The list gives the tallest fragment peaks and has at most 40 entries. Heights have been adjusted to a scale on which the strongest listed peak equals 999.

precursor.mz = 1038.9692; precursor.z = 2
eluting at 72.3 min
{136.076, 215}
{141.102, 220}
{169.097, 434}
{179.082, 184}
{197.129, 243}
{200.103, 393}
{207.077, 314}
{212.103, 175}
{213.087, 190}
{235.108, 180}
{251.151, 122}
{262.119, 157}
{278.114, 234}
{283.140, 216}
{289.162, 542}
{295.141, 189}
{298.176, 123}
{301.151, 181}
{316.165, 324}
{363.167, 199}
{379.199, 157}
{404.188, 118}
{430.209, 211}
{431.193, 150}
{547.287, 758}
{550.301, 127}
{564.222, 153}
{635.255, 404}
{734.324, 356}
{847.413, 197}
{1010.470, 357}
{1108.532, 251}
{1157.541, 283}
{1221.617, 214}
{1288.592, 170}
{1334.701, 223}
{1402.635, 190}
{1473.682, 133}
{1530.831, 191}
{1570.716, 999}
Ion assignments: 289.162 y2 +NR | 404.188 y3 +D | 564.222 y4 +C[+57.0215] | 635.255 y5 +A | 734.324 y6 +V | 847.413 y7 +I | 1010.470 y8 +Y | 1157.541 y9 +F | 1288.592 y10 +M | 1402.635 y11 +N | 1473.682 y12 +A | 1570.716 y13 +P | 207.077 b1 +[+43.0058]-Y | 278.114 b2 +A | 179.082 a1 | 141.102 internal PA-CO | 169.097 internal PA | 200.103 internal AQ | 283.140 internal PAN | 301.151 internal AQT | 136.076 imm(Y)
Assignment: [+43.0058]-YAQTPANMFYIVAC[+57.0215]DNR 99%
Mods: carbamylation on the N-terminus and carbamidomethylation on C14
Formula: C90H133N25O28S2
Cleavages seen: 14 of 16
Source protein: Non-secretory ribonuclease (RNASE2, P10153)
Residues: 125-141
Species: Homo sapiens
Stretches of unproven order: Q3-T4, N16-R17

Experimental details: This one is from Homo sapiens. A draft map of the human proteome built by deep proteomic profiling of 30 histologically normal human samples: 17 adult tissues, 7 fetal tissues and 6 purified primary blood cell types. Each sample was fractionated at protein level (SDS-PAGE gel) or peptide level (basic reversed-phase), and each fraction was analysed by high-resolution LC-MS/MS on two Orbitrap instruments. Conditions of this sample: clinical group: histologically normal; time: adult; material: monocytes; extract: basic reversed-phase peptide fractionation; method: basic reversed-phase fractionation, LTQ Orbitrap Elite; fraction: 04. Proteolysis: trypsin. Fragmentation method: HCD.